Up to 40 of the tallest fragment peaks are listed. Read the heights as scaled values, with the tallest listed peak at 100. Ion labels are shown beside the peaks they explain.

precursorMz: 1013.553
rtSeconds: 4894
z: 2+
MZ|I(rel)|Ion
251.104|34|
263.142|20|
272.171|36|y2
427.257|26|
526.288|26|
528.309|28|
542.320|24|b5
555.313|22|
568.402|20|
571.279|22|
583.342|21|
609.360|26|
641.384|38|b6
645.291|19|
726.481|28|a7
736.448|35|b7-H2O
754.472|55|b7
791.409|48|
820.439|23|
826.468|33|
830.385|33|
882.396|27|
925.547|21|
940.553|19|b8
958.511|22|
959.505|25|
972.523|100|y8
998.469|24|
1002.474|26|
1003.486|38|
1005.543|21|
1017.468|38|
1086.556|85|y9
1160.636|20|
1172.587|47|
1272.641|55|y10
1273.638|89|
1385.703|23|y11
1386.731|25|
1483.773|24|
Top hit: ILSVEVLWNPFEDIVPR (fairly confident)
PTMs: none
Elemental formula: C96H148N22O26
Calculated mass: 2025.0935 Da
Bond coverage: 6 of 16
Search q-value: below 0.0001
Protein: Peptidyl-prolyl cis-trans isomerase CYP57 (CYP57, Q6Q152)
Order not fixed by the main ion series: I1-E5, P10-V15, P16-R17

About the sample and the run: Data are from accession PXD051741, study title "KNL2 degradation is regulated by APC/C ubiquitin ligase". Taxonomy: Arabidopsis thaliana. Recorded for this sample: extract: IgG bead affinity purification, in-gel tryptic digest. Peptides were generated by digestion with trypsin. Spectra from maXis.